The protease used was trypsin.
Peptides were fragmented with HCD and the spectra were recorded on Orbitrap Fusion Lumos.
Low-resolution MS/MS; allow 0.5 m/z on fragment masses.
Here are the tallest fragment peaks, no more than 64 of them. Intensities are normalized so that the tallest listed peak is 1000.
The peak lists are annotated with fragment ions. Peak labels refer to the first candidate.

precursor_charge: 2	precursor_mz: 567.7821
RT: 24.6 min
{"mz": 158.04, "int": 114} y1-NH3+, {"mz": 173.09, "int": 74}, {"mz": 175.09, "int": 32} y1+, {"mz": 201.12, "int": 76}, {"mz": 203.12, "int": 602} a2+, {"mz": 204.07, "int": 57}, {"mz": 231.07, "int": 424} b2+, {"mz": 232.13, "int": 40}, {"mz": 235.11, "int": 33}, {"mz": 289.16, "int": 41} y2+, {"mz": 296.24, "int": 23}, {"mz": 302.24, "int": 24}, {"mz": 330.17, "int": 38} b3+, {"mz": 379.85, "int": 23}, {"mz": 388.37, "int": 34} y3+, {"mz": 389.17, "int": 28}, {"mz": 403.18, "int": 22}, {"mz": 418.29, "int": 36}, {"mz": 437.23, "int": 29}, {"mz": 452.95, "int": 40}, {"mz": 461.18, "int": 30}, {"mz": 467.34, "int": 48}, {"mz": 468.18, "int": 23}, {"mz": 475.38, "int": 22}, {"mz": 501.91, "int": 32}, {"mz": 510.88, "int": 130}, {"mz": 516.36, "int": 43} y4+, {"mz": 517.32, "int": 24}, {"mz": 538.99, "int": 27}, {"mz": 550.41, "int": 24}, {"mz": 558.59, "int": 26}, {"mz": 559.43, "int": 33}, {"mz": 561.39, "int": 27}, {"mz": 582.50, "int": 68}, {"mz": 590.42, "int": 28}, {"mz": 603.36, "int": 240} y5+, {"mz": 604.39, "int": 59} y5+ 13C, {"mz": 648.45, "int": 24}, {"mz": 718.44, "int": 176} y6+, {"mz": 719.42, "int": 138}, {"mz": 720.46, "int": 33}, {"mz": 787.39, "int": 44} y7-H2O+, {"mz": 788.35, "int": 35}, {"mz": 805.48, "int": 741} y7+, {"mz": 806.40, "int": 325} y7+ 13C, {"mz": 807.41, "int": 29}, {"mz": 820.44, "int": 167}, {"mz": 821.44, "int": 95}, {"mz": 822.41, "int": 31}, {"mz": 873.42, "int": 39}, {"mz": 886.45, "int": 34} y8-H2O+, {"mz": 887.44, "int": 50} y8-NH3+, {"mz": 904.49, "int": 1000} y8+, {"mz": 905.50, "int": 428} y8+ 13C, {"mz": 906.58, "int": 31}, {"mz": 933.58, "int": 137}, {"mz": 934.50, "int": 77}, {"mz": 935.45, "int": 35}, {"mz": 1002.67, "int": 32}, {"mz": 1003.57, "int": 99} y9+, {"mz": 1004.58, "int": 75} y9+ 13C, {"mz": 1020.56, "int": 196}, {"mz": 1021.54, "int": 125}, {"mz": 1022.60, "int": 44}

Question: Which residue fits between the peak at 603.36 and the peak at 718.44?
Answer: The separation is 115.08, consistent with aspartate (D) at residue mass 115.03.

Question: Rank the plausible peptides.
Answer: MVVSDSQVNR (near certain)

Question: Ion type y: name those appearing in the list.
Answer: y1, y2, y3, y4, y5, y6, y7, y8 and y9.

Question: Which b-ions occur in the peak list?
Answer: b2 and b3.

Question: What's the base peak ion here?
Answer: The signal at m/z 904.49 corresponds to y8+, namely the last 8 residues (VSDSQVNR), charge 1+.